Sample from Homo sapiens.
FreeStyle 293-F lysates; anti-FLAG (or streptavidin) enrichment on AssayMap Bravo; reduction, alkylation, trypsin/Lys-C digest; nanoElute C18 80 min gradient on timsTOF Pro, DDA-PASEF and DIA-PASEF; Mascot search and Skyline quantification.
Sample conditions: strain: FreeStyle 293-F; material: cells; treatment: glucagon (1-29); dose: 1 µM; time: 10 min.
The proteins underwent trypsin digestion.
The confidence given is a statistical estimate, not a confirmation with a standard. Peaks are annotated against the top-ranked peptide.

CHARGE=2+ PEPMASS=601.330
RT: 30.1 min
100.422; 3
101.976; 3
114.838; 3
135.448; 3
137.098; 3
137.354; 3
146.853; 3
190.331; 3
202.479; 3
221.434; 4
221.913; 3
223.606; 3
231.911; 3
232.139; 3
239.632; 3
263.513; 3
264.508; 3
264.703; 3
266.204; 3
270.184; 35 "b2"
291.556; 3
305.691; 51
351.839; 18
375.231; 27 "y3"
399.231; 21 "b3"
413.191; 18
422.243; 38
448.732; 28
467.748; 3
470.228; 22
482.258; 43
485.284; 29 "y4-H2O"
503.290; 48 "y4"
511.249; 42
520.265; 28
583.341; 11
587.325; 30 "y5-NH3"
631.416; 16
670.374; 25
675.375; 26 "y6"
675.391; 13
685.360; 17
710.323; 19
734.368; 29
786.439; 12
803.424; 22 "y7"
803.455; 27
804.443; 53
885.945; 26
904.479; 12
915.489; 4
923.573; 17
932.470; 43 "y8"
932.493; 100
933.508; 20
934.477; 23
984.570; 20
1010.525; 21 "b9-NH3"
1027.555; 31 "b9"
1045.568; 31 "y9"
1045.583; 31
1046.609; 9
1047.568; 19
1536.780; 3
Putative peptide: (cam)-VLEQATQSLR
Confidence in the match: fairly high
Modified residues: carbamidomethylation on the N-terminus
Formula: C50H88N16O18
Calculated mass: 1200.6463 Da
Bond coverage: 7 of 9
Protein: Dymeclin (DYM, Q7RTS9)
Position in protein: 499-508
Organism: Homo sapiens
Precursor neutral mass: 1200.645 Da
Order not fixed by the main ion series: A5-T6, S8-L9